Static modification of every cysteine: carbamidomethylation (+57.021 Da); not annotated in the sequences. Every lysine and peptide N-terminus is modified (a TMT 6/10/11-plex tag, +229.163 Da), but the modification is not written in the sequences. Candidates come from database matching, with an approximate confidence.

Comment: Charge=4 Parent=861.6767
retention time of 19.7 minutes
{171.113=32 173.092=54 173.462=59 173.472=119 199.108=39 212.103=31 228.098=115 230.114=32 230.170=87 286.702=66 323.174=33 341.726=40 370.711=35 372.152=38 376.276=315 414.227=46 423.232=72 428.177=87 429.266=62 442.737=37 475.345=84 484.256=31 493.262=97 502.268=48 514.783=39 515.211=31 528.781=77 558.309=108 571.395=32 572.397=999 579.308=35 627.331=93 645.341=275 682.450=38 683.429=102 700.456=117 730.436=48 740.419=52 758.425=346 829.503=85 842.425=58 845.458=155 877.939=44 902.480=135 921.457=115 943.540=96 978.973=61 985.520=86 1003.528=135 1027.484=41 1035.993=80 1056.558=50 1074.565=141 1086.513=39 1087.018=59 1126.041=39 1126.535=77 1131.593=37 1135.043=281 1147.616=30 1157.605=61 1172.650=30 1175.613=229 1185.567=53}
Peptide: AQESISGTATPTNDSASTTAETQNEQPVK with a sodium ion in place of a proton (+21.982 Da) (unlocalised)
Probability correct: 0.90
Protein match: non-specific serine/threonine protein kinase (CTHT_0035130, G0S6P6) | Protein's organism: Chaetomium thermophilum | Measured neutral mass: 3442.678 Da
Peak labels:
{171.113=32(TP-CO internal) 173.092=54(TA internal) 173.462=59(n/a) 173.472=119(n/a) 199.108=39(TP internal) 212.103=31(TQ-H2O internal) 228.098=115(n/a) 230.114=32(TQ internal) 230.170=87(tag ion) 286.702=66(y3^2+) 323.174=33(n/a) 341.726=40(n/a) 370.711=35(n/a) 372.152=38(QNE internal) 376.276=315(y1) 414.227=46(n/a) 423.232=72(n/a) 428.177=87(PTND internal) 429.266=62(b2) 442.737=37(n/a) 475.345=84(y2) 484.256=31(n/a) 493.262=97(n/a) 502.268=48(n/a) 514.783=39(n/a) 515.211=31(PTNDS internal) 528.781=77(n/a) 558.309=108(b3) 571.395=32(n/a) 572.397=999(y3) 579.308=35(n/a) 627.331=93(b4-H2O) 645.341=275(b4) 682.450=38(y4-H2O) 683.429=102(y4-NH3) 700.456=117(y4) 730.436=48(n/a) 740.419=52(b5-H2O) 758.425=346(b5) 829.503=85(y5) 842.425=58(y13^2+) 845.458=155(b6) 877.939=44(y14^2+) 902.480=135(b7) 921.457=115(y15^2+) 943.540=96(y6) 978.973=61(y16^2+) 985.520=86(b8-H2O) 1003.528=135(b8) 1027.484=41(y17-NH3^2+) 1035.993=80(y17^2+) 1056.558=50(b9-H2O) 1074.565=141(b9) 1086.513=39(y18^2+) 1087.018=59(y18^2+ M+1) 1126.041=39(y19-H2O^2+) 1126.535=77(y19-NH3^2+) 1131.593=37(n/a) 1135.043=281(y19^2+) 1147.616=30(a10) 1157.605=61(b10-H2O) 1172.650=30(y8) 1175.613=229(b10) 1185.567=53(y20^2+)}

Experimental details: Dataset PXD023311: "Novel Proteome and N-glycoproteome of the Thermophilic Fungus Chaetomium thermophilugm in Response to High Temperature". This one is from Thermochaetoides thermophila. The protease here was trypsin. The peptide ions were fragmented by HCD; the mass spectrometer was Q Exactive Plus.